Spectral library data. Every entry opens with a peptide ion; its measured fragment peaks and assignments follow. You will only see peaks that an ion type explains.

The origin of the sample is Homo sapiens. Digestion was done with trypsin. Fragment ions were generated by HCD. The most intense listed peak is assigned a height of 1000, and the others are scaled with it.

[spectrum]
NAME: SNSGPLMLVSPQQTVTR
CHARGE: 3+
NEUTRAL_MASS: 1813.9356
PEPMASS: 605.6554
m/z (Th)  INTENSITY ion
175.119   99        y1
183.149   57        internal-PL-28
185.165   104       internal-LV-28
201.123   107       internal-TV
202.082   110       b2
211.144   58        internal-PL
213.159   66        internal-LV
226.119   107       internal-PQ
357.698   68        y6-18(2+)
375.233   57        y3
406.716   47        y7-17(2+)
415.229   656       y7(2+)
458.748   255       y8(2+)
476.283   293       y4
556.264   56        b6
669.298   78        b7-18
670.289   192       b7-17
687.319   95        b7
715.371   96        y6-17
732.396   286       y6
782.384   99        b8-18
783.375   213       b8-17
800.391   106       b8
829.453   1000      y7
916.484   820       y8
1015.555  220       y9
1128.617  90        y10
Estimated confidence: firm, 99%